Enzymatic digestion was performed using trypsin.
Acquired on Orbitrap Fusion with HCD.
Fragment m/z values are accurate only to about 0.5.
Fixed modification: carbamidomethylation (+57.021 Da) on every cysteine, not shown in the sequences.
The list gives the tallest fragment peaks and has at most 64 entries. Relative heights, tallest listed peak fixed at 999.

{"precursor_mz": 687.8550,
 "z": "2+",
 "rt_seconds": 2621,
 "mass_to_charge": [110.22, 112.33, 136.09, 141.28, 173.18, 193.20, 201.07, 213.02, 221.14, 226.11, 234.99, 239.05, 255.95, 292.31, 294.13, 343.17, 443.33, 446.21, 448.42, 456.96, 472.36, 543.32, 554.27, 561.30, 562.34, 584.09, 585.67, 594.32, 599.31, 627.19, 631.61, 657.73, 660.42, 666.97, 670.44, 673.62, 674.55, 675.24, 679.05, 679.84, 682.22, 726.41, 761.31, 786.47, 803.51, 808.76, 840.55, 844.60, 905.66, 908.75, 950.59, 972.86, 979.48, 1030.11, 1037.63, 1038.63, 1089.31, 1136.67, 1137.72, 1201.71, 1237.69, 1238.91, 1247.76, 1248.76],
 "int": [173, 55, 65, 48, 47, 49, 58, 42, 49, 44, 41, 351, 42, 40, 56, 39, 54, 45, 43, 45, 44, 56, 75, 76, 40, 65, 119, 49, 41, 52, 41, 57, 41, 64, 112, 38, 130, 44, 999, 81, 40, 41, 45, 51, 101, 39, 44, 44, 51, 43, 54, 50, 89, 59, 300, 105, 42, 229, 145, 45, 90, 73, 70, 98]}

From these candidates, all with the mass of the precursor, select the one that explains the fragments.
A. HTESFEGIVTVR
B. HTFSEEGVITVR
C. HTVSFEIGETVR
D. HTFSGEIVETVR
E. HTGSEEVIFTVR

Candidate C. b and y ions matched to peaks: 3 for A, 3 for B, 8 for C, 3 for D and 3 for E.

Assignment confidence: 99%
Assigned peaks:
- precursor-H2O++, 679.05
- b2, 239.05
- y9, 1037.63
- y10, 1136.67
- y10 isotope, 1137.72
- y6, 674.55
- y9 isotope, 1038.63
- y7, 803.51
- y11, 1237.69
- y5, 561.30
- b5-H2O, 554.27
- y5-H2O, 543.32
- y8, 950.59
- b2-H2O, 221.14